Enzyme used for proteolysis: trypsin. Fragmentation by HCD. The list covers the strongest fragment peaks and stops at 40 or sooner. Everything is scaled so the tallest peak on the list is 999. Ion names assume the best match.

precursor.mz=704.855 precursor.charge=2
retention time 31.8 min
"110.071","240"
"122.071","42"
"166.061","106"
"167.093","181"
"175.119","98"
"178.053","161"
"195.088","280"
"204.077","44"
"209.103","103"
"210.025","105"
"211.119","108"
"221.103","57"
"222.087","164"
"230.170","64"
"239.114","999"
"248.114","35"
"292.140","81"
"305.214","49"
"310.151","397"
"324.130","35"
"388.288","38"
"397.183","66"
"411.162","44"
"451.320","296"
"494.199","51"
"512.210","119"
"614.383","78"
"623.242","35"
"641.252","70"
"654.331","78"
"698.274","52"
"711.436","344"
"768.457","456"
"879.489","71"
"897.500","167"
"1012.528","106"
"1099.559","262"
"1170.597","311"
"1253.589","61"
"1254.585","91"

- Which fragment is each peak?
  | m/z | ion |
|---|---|
| 110.07 | imm H |
| 209.10 | internal HA |
| 211.12 | a2 |
| 221.10 | b2-H2O |
| 239.11 | b2 |
| 292.14 | b3-H2O |
| 305.21 | whole tag |
| 310.15 | b3 |
| 397.18 | b4 |
| 411.16 | internal HASD |
| 451.32 | y1 |
| 494.20 | b5-H2O |
| 512.21 | b5 |
| 614.38 | y2 |
| 623.24 | b6-H2O |
| 641.25 | b6 |
| 654.33 | y9²⁺ |
| 698.27 | b7 |
| 711.44 | y3 |
| 768.46 | y4 |
| 879.49 | y5-H2O |
| 897.50 | y5 |
| 1012.53 | y6 |
| 1099.56 | y7 |
| 1170.60 | y8 |

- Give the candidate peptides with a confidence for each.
  THASDEGPYK[+304.2071] 99%

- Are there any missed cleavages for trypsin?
  None were missed.